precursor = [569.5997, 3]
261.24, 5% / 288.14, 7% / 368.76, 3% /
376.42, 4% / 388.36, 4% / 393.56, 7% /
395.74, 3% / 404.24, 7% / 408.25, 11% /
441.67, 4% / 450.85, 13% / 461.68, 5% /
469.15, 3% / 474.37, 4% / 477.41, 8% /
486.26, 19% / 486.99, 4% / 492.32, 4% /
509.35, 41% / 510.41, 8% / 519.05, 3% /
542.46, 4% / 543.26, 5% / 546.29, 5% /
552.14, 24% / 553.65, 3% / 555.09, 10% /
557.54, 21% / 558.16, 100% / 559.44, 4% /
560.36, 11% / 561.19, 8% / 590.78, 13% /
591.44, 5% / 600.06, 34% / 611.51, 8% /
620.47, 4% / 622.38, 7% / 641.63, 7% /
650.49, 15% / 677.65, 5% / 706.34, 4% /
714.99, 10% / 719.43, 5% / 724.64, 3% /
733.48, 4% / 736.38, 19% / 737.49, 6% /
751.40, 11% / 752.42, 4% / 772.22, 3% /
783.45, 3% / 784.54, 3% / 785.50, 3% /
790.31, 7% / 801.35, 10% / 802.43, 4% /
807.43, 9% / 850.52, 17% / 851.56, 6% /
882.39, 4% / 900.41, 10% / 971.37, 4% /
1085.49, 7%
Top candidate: QIDEAEDVANLTM[Oxidation]NK
Confidence: 99%
Modified residues: oxidation on M13 | Calculated monoisotopic mass: 1705.7829 Da | Mass error: -3.3 ppm | Intensity explained: 45% | Residues whose order the peaks leave open: Q1-I2, D3-E4, A5-D7, N14-K15
Peak annotations: 261.24 = y2 | 368.76 = y6++ | 404.24 = y7++ | 408.25 = y3 | 450.85 = b8++ | 486.26 = b4 | 509.35 = y4 | 510.41 = y4 iso1 | 543.26 = b10++ | 590.78 = b11-H2O++ | 600.06 = b11++ | 611.51 = y11++ | 622.38 = y5 | 650.49 = b12++ | 714.99 = b13-H2O++ | 733.48 = y13++ | 736.38 = y6 | 737.49 = y6 iso1 | 801.35 = b7 | 802.43 = b7 iso1 | 807.43 = y7 | 882.39 = b8-H2O | 900.41 = b8 | 971.37 = b9 | 1085.49 = b10

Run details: Sample organism: Magallana gigas. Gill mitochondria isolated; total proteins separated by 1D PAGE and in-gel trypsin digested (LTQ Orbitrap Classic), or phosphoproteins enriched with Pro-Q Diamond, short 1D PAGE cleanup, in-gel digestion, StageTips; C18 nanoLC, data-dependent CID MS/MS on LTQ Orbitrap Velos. Recorded for this sample: material: gill mitochondria. Proteolysis was carried out with trypsin. Fragmentation was done with CID. The fragment scans are low resolution (about ±0.5 m/z).